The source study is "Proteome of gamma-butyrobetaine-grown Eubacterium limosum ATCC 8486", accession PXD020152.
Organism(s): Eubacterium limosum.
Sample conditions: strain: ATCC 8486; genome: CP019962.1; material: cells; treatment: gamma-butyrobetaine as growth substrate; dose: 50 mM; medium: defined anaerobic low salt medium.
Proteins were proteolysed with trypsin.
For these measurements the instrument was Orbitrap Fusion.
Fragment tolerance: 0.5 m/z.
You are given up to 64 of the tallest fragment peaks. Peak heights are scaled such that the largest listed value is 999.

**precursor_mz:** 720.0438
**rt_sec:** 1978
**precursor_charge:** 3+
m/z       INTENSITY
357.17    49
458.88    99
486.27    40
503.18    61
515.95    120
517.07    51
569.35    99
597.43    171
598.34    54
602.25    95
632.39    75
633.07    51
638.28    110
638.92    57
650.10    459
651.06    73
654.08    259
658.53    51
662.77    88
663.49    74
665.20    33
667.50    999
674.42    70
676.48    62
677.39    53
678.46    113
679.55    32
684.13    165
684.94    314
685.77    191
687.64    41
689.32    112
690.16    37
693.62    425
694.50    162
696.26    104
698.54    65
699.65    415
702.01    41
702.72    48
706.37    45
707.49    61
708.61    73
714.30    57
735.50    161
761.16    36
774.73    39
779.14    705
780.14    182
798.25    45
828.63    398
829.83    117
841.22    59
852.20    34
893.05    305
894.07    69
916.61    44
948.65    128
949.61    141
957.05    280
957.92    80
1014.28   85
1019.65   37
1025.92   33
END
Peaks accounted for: 569.35 = y5; 706.37 = y6; 916.61 = y8; 458.88 = y8++; 515.95 = y9++; 597.43 = y10++; 654.08 = y11++; 735.50 = y12++; 779.14 = y13++; 828.63 = y14++; 893.05 = y15++; 957.05 = y16++; 1014.28 = y17++; 503.18 = b4; 602.25 = b5; 689.32 = b6; 357.17 = b3-NH3; 690.16 = b6 13C
Peptide matches:
* MNQEVSYLYNPLHPAILR (confident)
Modifications: none; Elemental formula: C98H152N26O27S; Monoisotopic mass: 2157.1041 Da; Share of listed intensity explained: 35%; Cleavages seen: 12 of 17; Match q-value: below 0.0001; Measured neutral mass: 2157.110 Da; Order taken from the database: P11-L12, P14-R18